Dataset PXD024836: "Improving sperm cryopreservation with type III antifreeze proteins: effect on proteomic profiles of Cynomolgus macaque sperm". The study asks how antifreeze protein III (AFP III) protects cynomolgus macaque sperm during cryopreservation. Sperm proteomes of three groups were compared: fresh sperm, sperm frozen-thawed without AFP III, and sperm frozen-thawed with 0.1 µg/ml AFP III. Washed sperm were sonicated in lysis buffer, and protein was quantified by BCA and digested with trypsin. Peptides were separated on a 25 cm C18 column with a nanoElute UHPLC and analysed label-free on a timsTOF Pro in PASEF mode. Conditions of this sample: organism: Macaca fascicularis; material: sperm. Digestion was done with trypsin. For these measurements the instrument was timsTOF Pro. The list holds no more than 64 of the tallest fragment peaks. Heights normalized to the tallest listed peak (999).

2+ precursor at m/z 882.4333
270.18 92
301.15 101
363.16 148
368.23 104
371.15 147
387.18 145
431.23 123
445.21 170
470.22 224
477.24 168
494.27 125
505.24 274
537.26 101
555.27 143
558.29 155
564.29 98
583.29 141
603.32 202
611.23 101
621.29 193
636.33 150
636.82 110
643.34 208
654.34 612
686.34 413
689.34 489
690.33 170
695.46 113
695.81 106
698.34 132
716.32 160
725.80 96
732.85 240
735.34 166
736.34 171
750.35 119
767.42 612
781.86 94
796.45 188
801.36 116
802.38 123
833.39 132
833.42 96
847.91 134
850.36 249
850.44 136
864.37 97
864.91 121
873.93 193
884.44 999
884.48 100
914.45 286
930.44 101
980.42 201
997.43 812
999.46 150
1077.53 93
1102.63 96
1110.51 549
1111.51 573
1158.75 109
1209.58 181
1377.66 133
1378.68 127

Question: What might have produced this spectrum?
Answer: ALDSPAVIFDNGSGLC[Carbamidomethyl]K
Certainty: fairly confident, 90%
Alternatives: nothing close

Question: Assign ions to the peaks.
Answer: y4 = 477.24, y5 = 564.29, y6 = 621.29, y7 = 735.34, y8 = 850.36, y9 = 997.43, y10 = 1110.51, y11 = 1209.58, y13 = 1377.66, y13++ = 689.34, y14++ = 732.85, b4 = 387.18, b6 = 555.27, b7 = 654.34, b8 = 767.42, y9-NH3 = 980.42, y15-NH3++ = 781.86, b6-H2O = 537.26, b7-H2O = 636.33, int DSPA = 371.15, int PAVIFD = 643.34, y10 isotope = 1111.51

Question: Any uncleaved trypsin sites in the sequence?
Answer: Missed cleavages: none.

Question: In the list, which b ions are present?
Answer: b4, b6, b7 and b8.